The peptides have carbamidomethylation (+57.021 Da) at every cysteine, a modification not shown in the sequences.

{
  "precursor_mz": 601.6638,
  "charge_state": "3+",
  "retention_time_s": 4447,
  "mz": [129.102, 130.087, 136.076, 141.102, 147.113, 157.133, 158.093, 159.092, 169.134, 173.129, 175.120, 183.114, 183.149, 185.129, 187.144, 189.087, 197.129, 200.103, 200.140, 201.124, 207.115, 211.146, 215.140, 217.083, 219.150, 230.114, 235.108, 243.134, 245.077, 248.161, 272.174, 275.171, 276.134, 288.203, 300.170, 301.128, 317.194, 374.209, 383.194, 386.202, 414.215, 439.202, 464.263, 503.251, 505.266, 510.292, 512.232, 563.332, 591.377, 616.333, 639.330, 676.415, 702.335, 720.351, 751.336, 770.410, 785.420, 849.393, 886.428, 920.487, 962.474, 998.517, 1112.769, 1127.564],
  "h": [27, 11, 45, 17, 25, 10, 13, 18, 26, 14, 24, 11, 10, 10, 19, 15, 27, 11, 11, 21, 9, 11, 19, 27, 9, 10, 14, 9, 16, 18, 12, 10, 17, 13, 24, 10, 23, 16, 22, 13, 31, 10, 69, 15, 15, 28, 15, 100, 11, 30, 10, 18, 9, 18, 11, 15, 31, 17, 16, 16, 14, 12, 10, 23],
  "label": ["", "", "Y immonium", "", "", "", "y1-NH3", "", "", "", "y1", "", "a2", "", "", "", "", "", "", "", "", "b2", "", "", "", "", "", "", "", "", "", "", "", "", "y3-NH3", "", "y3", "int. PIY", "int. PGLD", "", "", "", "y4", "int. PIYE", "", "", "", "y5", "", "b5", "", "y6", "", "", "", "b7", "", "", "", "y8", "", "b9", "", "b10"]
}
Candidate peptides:
1. LPIYEPGLDEIVFAAR	0.99
Modifications: none
Theoretical neutral mass: 1801.9614 Da
Intensity explained: 40%
Backbone bonds with an ion: 10 of 15
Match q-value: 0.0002

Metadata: For digestion, trypsin was used. Method used for fragmentation: HCD.